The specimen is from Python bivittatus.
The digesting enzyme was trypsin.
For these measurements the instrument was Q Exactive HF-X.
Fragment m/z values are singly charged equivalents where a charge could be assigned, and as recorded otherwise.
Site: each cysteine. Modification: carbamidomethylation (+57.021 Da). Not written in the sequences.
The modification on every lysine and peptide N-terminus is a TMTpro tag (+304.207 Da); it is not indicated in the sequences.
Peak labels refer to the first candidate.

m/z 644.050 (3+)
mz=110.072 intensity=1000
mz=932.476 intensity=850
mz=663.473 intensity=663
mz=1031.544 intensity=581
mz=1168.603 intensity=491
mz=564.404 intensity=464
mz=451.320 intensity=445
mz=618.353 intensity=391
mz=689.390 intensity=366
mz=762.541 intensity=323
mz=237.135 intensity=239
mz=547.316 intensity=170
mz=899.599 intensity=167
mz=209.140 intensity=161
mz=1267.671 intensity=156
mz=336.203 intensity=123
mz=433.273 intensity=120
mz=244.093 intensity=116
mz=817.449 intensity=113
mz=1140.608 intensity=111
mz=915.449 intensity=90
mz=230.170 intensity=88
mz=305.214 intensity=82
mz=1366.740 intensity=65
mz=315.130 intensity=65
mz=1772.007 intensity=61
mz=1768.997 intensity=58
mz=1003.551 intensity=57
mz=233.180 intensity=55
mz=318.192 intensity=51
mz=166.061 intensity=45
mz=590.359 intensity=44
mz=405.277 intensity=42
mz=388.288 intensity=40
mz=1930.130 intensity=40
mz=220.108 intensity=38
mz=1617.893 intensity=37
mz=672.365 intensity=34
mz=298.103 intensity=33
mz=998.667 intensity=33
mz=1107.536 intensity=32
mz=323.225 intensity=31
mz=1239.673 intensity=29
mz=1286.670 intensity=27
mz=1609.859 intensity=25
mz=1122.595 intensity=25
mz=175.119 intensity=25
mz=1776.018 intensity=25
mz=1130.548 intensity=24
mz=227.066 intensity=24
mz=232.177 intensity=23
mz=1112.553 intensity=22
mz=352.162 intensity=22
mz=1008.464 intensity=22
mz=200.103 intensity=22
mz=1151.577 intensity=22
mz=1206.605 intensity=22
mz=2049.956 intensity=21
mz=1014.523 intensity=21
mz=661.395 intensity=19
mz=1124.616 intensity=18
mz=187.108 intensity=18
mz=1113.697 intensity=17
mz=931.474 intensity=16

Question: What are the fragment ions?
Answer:
* 451.320 = y1 +K
* 564.404 = y2 +L
* 663.473 = y3 +V
* 762.541 = y4 +V
* 899.599 = y5 +H
* 998.667 = y6 +V
* 1113.697 = y7 +D
* 433.273 = b1 +Q
* 547.316 = b2 +N
* 618.353 = b3 +A
* 689.390 = b4 +A
* 817.449 = b5 +Q
* 932.476 = b6 +D
* 1031.544 = b7 +V
* 1168.603 = b8 +H
* 1267.671 = b9 +V
* 1366.740 = b10 +V
* 672.365 = b4-NH3
* 915.449 = b6-NH3
* 1014.523 = b7-NH3
* 1151.577 = b8-NH3
* 405.277 = a1
* 590.359 = a3
* 661.395 = a4
* 1003.551 = a7
* 1140.608 = a8
* 1239.673 = a9
* 1930.130 = prec
* 200.103 = internal AQ
* 209.140 = internal VH-CO
* 237.135 = internal VH
* 244.093 = internal QD
* 315.130 = internal AQD
* 336.203 = internal VHV
* 352.162 = internal DVH
* 110.072 = H immonium
* 305.214 = cleaved tag

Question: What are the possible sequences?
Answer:
- QNAAQDVHVVLK (very strong)

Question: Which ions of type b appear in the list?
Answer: b1, b2, b3, b4, b5, b6, b7, b8, b9 and b10.

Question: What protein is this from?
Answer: NSFL1 cofactor p47 (NSFL1C, A0A9F2RCQ9), residues 180 to 191.

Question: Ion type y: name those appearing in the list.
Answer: y1, y2, y3, y4, y5, y6 and y7.